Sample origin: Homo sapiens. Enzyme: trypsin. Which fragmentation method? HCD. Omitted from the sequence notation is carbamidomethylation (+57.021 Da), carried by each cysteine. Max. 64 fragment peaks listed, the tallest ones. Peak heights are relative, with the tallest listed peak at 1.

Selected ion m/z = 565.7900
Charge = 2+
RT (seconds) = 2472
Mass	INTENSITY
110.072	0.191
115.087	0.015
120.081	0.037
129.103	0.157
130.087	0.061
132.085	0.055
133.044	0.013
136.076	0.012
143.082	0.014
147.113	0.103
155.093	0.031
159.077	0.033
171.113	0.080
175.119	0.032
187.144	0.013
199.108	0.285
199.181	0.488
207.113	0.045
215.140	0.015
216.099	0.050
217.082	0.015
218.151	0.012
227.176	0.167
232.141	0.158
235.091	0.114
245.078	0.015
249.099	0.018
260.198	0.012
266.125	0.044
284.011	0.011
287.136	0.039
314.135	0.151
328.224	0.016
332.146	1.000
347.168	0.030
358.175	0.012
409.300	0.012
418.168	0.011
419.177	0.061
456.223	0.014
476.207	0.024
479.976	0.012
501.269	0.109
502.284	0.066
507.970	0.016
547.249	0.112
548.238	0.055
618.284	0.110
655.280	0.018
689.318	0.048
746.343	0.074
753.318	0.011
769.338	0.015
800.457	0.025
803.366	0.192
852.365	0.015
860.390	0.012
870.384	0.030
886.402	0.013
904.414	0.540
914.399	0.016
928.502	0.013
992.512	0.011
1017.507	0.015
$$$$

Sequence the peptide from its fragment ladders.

The 2+ precursor ion, m/z 565.7900, has neutral mass 1129.565 Da.

y series, C-terminal end first, starting from the mass of water plus a proton (19.018):
y1 175.119: +156.101 = R
y2 232.141: +57.022 = G
y3 347.168: +115.027 = D
y4 476.207: +129.039 = a gap consistent with E
y5 547.249: +71.042 = A
y6 618.284: +71.035 = A
y7 689.318: +71.034 = A
y8 746.343: +57.025 = G
y9 803.366: +57.023 = G
y10 904.414: +101.048 = T
y11 1017.507: +113.093 = L/I
Whole peptide (MH+) minus the last y ion: 113.07 = L/I

b ladder, starting at 1.007 for a proton, read from the N-terminus:
b2 227.176: +226.169 = a gap consistent with L/I + L/I
b3 328.224: +101.048 = T

From these steps alone: LLTGGAAA[gap 129.039]DGR. I and L are not distinguished.

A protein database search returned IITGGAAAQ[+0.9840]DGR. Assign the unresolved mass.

Gap 129.039 -> Q[+0.9840] (129.043)
Calculated mass 1129.573 Da; observed 1129.565 Da.

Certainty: 90%
Peak assignments:
  175.119 y1+
  232.141 y2+
  347.168 y3+
  476.207 y4+
  547.249 y5+
  618.284 y6+
  689.318 y7+
  746.343 y8+
  803.366 y9+
  904.414 y10+
  1017.507 y11+
  227.176 b2+
  328.224 b3+
  886.402 y10-H2O+
  199.181 a2+
  216.099 int TGG
  287.136 int TGGA